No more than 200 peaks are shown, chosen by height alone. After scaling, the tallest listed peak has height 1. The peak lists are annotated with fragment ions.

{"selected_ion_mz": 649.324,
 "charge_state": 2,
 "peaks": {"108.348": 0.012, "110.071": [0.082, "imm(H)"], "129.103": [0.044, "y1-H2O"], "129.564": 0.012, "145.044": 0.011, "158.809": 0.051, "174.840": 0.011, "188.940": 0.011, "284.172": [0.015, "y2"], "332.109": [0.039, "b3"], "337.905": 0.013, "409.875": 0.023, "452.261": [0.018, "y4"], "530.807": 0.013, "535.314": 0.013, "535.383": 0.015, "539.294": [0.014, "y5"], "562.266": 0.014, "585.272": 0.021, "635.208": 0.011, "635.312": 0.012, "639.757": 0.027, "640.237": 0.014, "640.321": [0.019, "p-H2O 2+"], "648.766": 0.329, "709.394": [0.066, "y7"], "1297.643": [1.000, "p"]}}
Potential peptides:
* [Acetyl]-SSDEKGISPAHK, 0.90
Modified residues: acetylation on the N-terminus
Chemical formula: C54H88N16O21
Theoretical neutral mass: 1296.6310 Da
Share of listed intensity explained: 68%
Backbone bonds with an ion: 5 of 11
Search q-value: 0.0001
Protein match: Oxysterol-binding protein-related protein 6 (OSBPL6, Q9BZF3)
Residues: 2-13
Organism: Homo sapiens
Precursor neutral mass: 1296.633 Da
Order not shown by the fragments: S1-D3, E4-K5, G6-I7, P9-A10, H11-K12

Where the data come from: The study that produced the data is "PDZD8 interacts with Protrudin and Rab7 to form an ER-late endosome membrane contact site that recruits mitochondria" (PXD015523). Sampled organism(s): Homo sapiens. Sample conditions: strain: HCT116; material: cells; treatment: DSP crosslinking; extract: immunoprecipitation, on-bead tryptic digest. Proteolytic enzyme: trypsin. The measurements were made on Q Exactive Plus. Note that fragments of known charge are reported as if singly charged.